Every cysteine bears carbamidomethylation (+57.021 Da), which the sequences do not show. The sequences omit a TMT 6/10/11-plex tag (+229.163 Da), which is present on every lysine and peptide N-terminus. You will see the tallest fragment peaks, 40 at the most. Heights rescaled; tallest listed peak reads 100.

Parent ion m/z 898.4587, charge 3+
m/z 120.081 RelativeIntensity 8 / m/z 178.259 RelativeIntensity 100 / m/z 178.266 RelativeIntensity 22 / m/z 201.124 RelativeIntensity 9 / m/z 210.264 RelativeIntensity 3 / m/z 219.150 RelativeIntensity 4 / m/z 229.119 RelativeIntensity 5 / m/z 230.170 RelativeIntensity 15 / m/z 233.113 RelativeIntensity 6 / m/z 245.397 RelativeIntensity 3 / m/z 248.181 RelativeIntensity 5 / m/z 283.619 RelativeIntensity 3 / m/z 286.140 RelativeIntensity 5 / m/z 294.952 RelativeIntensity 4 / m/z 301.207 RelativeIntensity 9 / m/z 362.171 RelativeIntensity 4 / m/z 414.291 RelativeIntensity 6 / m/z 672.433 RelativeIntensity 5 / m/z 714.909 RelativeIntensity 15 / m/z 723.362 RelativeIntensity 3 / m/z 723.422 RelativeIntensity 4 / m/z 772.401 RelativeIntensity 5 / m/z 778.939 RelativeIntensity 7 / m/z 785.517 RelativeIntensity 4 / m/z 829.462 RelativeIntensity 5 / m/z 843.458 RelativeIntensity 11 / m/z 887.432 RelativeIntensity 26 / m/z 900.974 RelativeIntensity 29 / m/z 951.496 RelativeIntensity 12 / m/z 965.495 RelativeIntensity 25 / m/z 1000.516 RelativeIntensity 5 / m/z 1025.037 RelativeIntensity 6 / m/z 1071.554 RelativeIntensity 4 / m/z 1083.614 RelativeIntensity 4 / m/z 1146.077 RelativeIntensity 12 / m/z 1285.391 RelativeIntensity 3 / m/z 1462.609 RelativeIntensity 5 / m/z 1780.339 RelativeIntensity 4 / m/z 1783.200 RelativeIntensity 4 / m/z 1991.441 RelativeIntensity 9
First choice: ALGGEDDLAKQEDEFVDLGDV
Probability correct: 99%
Mods: only the fixed ones
Formula: C111[13C]8H187N25[15N]2O43
Theoretical neutral mass: 2692.3485 Da
Precursor mass error: +2.1 ppm
Matched intensity: 46%
Bonds covered: 13 of 20
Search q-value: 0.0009
Neutral mass: 2692.354 Da
Stretches of unproven order: G3-D6, F15-D17, L18-G19, D20-V21
Identified fragments: 120.081 [F immonium] | 230.170 [intact tag] | 233.113 [y2] | 286.140 [int. DLG] | 301.207 [b1] | 362.171 [int. FVD] | 414.291 [b2] | 714.909 [b10++] | 772.401 [b6] | 778.939 [b11++] | 843.458 [b12++] | 887.432 [b7] | 900.974 [b13++] | 965.495 [b14++] | 1000.516 [b8] | 1071.554 [b9] | 1146.077 [b17++]

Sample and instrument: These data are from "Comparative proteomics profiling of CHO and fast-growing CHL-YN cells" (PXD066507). Species: Cricetulus griseus. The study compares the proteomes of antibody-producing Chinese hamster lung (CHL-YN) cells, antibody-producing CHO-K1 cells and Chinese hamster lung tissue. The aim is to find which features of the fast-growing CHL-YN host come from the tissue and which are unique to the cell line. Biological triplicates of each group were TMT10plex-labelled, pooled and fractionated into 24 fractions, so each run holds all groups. Digest: trypsin. MS2 spectra: HCD, acquired on Orbitrap Fusion Lumos.